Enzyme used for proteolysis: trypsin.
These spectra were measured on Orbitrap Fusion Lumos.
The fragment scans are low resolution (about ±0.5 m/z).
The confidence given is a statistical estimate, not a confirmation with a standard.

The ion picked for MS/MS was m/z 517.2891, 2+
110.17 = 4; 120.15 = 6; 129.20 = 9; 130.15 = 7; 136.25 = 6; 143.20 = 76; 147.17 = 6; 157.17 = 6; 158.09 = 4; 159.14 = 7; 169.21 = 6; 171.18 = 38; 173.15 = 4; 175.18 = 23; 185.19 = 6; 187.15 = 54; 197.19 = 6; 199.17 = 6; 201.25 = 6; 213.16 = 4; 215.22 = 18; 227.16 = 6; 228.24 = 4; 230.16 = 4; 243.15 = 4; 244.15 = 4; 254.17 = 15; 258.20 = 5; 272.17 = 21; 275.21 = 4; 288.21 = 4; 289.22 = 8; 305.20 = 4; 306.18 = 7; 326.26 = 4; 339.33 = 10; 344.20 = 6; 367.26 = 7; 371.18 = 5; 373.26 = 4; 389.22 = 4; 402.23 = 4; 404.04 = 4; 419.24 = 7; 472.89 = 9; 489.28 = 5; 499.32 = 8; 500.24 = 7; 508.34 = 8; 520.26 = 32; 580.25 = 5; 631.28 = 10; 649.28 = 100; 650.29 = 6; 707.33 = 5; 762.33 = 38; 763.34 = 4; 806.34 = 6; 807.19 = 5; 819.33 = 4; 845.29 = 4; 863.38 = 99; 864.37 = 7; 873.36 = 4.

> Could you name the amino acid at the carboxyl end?
That is arginine (R).

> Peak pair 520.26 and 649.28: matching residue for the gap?
The residue matching the gap of 129.02 is glutamate (E), residue mass 129.04.

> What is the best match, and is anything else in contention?
  AVTIETLMR 99%

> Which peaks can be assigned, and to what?
y(1) (175.18) | y(2) (306.18) | y(3) (419.24) | y(4) (520.26) | y(5) (649.28) | y(6) (762.33) | y(7) (863.38) | b(2) (171.18) | b(3) (272.17) | y(1)-H2O (157.17) | y(2)-H2O (288.21) | y(2)-NH3 (289.22) | y(3)-NH3 (402.23) | y(5)-H2O (631.28) | y(8)-H2O 2+ (472.89) | b(3)-H2O (254.17) | b(4)-H2O (367.26) | a(2) (143.20) | y(5) M+1 (650.29) | y(6) M+1 (763.34) | y(7) M+1 (864.37)